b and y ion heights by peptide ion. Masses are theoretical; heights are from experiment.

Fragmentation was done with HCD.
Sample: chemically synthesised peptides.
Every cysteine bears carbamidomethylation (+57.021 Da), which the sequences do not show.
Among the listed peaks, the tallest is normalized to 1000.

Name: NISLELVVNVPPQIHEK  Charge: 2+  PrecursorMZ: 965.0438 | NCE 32
-----
147.113 = 40 = y1
228.134 = 140 = b2
315.166 = 50 = b3
413.214 = 100 = y3
526.298 = 40 = y4
557.293 = 100 = b5
654.357 = 30 = y5
670.377 = 90 = b6
751.410 = 100 = y6
769.445 = 70 = b7
848.462 = 1000 = y7
851.480 = 20 = y15²⁺
947.531 = 150 = y8
1061.574 = 180 = y9
1081.625 = 50 = b10
1160.642 = 280 = y10
1259.711 = 170 = y11
1372.795 = 110 = y12
1501.837 = 60 = y13
1701.953 = 20 = y15
-----

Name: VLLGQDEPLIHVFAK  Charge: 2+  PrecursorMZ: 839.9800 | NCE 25
-----
147.113 = 62 = y1
213.160 = 375 = b2
218.150 = 94 = y2
326.244 = 94 = b3
365.218 = 188 = y3
383.265 = 62 = b4
464.287 = 94 = y4
511.324 = 62 = b5
601.346 = 281 = y5
626.351 = 94 = b6
648.851 = 62 = y11²⁺
677.362 = 469 = y12²⁺
714.430 = 62 = y6
733.904 = 1000 = y13²⁺
755.393 = 125 = b7
766.927 = 31 = b14²⁺
790.446 = 219 = y14²⁺
924.567 = 469 = y8
965.530 = 31 = b9
1053.609 = 188 = y9
1078.614 = 62 = b10
1168.636 = 312 = y10
1215.673 = 62 = b11
1296.695 = 94 = y11
1314.742 = 94 = b12
1353.716 = 344 = y12
1461.810 = 62 = b13
1466.800 = 125 = y13
1532.847 = 31 = b14
-----

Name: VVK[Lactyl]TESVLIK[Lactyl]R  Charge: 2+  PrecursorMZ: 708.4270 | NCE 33
-----
175.119 = 182 = y1
199.144 = 103 = b2
375.235 = 140 = y2
399.260 = 202 = b3
488.319 = 130 = y3
500.308 = 33 = b4
601.403 = 252 = y4
609.359 = 39 = y9²⁺
658.893 = 10 = y10²⁺
700.472 = 141 = y5
787.504 = 349 = y6
916.546 = 454 = y7
1017.594 = 1000 = y8
1217.710 = 467 = y9
1316.778 = 23 = y10
-----